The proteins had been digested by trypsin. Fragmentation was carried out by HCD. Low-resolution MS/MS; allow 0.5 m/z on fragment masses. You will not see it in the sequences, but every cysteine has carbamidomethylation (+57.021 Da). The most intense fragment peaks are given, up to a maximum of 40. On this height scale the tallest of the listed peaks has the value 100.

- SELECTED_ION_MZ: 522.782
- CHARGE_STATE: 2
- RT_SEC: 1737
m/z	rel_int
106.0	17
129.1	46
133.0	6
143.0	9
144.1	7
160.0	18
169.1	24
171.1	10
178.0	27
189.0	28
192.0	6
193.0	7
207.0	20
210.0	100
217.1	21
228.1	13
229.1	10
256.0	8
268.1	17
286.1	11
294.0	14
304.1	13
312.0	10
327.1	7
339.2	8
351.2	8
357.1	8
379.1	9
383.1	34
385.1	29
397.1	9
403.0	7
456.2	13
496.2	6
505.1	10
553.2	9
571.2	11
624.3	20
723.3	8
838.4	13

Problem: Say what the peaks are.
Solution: 106.0 (y(1)), 207.0 (y(2)), 228.1 (b(2)), 327.1 (b(3)), 456.2 (b(4)), 553.2 (b(5)), 624.3 (b(6)), 723.3 (b(7)), 838.4 (b(8)), 189.0 (y(2)-H2O), 304.1 (y(3)-H2O), 403.0 (y(4)-H2O), 571.2 (y(6)-H2O), 210.0 (b(2)-H2O)

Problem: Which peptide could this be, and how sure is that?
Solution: {"VKVEPAVDTS": "near certain, 99%"}

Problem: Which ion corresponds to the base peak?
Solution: The peak at m/z 210.0 is the ion b(2)-H2O, which here means the first 2 residues (VK), charge 1+ after loss of water.

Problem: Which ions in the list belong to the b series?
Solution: b2, b3, b4, b5, b6, b7 and b8.

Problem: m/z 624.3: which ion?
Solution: You are looking at b(6) at m/z 624.3, which corresponds to the first 6 residues (VKVEPA), charge 1+.